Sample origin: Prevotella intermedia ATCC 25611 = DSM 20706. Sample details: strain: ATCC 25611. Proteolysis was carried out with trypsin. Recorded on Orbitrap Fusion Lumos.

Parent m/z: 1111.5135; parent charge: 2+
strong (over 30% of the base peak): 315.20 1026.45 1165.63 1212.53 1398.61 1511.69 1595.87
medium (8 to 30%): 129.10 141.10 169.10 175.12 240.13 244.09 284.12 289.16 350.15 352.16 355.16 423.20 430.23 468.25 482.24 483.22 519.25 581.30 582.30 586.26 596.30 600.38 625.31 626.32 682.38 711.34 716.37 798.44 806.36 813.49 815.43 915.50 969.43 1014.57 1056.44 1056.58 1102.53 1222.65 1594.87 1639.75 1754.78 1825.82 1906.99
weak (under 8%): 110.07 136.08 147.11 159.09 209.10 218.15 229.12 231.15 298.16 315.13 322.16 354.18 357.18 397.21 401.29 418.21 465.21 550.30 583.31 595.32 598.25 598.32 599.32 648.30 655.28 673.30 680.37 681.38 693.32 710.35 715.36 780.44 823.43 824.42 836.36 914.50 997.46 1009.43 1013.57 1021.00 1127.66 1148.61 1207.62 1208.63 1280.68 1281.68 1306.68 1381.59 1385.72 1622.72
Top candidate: IDPAAN(deam)QIWWGYGTETENR
Confidence: 0.98
Chemical formula: C99H140N26O33; Theoretical neutral mass: 2221.0076 Da; Intensity explained: 46%; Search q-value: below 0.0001
Fragment ions: 136.08 -> imm Y, 159.09 -> imm W, 175.12 -> y1, 229.12 -> b2, 240.13 -> int. PAA, 284.12 -> int. DPA, 289.16 -> y2, 315.13 -> int. AN(deam)Q, 355.16 -> int. DPAA, 357.18 -> int. N(deam)QI, 397.21 -> b4, 418.21 -> y3, 468.25 -> b5, 483.22 -> int. PAAN(deam)Q, 519.25 -> y4, 596.30 -> int. PAAN(deam)QI, 598.25 -> y10-NH3^2, 648.30 -> y5, 693.32 -> b7-H2O, 711.34 -> b7, 806.36 -> y7, 824.42 -> b8, 969.43 -> y8, 997.46 -> y17^2, 1009.43 -> y9-NH3, 1026.45 -> y9, 1212.53 -> y10, 1381.59 -> y11-NH3, 1398.61 -> y11, 1511.69 -> y12, 1622.72 -> y13-NH3, 1639.75 -> y13, 1754.78 -> y14, 1825.82 -> y15